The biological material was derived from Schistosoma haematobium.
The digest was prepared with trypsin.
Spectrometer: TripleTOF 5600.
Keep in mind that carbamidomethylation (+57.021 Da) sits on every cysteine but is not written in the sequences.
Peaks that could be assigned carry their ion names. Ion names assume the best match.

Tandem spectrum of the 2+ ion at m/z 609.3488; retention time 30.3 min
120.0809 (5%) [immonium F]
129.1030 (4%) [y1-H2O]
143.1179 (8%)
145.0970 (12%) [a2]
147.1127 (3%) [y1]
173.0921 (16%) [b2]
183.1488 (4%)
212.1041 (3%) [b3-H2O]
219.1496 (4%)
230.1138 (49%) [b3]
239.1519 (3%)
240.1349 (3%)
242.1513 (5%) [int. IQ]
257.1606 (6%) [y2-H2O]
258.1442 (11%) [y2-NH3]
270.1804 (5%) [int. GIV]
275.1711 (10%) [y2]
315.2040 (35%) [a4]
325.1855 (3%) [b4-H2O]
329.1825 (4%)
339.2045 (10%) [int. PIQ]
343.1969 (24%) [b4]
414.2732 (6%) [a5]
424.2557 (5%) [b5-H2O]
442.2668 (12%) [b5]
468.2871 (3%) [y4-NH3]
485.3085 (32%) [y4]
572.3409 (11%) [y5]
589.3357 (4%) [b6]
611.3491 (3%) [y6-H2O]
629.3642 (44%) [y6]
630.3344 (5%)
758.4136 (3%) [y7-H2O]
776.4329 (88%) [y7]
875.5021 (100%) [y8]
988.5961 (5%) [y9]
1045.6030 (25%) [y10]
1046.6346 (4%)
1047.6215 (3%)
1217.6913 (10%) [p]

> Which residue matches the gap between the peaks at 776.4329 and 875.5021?
gap=99.0692; residue=valine (V); residue mass=99.0684

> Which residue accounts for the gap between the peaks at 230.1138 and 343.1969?
The match is leucine or isoleucine (L/I): gap 113.0831, residue mass 113.0841.

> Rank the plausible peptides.
TAGIVFGSPIQK, probability 99%